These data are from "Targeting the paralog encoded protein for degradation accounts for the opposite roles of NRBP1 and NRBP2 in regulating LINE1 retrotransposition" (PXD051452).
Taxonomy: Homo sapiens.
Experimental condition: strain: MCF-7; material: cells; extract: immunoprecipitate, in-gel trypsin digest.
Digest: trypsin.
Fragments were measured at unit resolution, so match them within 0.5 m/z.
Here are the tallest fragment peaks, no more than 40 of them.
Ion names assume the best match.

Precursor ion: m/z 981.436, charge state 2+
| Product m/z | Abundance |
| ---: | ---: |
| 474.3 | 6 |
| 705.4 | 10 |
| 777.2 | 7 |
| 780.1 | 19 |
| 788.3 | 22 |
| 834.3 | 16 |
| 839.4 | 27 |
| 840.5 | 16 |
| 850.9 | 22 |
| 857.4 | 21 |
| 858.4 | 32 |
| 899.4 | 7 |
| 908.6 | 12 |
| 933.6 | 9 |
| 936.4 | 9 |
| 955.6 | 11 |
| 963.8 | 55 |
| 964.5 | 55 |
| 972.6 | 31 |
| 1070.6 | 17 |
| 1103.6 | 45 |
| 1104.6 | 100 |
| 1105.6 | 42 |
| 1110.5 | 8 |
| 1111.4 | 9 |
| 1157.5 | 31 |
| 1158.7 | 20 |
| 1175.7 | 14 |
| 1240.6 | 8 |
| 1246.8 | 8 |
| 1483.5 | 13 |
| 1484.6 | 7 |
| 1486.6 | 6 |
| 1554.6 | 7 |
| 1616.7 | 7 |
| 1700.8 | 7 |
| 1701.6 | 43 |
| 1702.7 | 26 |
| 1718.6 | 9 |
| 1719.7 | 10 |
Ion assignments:
y6	705.4
y7 +E	834.3
y8 +V	933.6
y9 +H	1070.6
y10 +S	1157.5
y14 2+	780.1
b15	1718.6
b4-NH3	474.3
b7-NH3	788.3
b10-H2O	1110.5
b10-NH3	1111.4
b11-NH3	1240.6
b13-NH3	1483.5
b14-NH3	1554.6
b15-H2O	1700.8
b16-H2O 2+	899.4
a7	777.2
b16 2+ or y16-H2O 2+	908.6
parent-H2O 2+	972.6
y10 M+1	1158.7
b13-NH3 M+1	1484.6
b15 M+1	1719.7
Proposed sequence: QC(+57.02)DSSNISHVENEAFPK, almost certain
Elemental formula: C81H124N24O31S | Monoisotopic mass: 1960.8585 Da | Matched intensity: 34% | Bonds covered: 7 of 16 | Protein: Centriolar coiled-coil protein of 110 kDa (CCP110, O43303) | Residues: 173-189 | Species: Homo sapiens | Observed mass: 1960.857 Da